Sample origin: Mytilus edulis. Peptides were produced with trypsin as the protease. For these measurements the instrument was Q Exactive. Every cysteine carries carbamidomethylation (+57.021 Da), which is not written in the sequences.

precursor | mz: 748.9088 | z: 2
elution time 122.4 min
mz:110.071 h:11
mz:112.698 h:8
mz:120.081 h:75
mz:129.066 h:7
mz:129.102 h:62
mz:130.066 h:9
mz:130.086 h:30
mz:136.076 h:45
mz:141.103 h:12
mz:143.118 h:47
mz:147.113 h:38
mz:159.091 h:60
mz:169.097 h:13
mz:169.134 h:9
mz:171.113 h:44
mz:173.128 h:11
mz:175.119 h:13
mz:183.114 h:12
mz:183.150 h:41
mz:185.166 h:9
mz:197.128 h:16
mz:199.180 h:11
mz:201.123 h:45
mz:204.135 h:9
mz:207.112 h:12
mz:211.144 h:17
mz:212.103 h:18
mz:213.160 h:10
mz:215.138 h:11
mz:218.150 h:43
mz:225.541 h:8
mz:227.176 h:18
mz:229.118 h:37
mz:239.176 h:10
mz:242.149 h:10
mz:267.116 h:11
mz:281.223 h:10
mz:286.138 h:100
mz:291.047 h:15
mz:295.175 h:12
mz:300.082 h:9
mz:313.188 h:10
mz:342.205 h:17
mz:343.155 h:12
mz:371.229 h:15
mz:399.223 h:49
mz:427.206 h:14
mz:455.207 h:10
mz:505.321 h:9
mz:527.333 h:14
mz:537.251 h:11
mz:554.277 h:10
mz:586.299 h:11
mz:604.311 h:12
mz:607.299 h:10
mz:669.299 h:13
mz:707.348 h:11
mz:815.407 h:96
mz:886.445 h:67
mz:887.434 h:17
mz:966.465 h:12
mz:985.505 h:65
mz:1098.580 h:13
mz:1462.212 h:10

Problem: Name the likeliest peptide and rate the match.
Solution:
  GLDLLVAPNGWVDK, probability 99%

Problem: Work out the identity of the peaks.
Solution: y1-H2O 129.102, y1-NH3 130.086, internal AP-CO 141.103, a2 143.118, y1 147.113, imm. W 159.091, internal AP 169.097, b2 171.113, internal LV-CO 185.166, internal LL-CO 199.180, internal LD-CO 201.123, internal PN 212.103, internal LV 213.160, internal LL 227.176, internal LD 229.118, b3 286.138, a4 371.229, b4 399.223, internal PNGW 455.207, y5-H2O 586.299, y5 604.311, internal PNGWVD 669.299, y7 815.407, y8 886.445, y9 985.505, y10 1098.580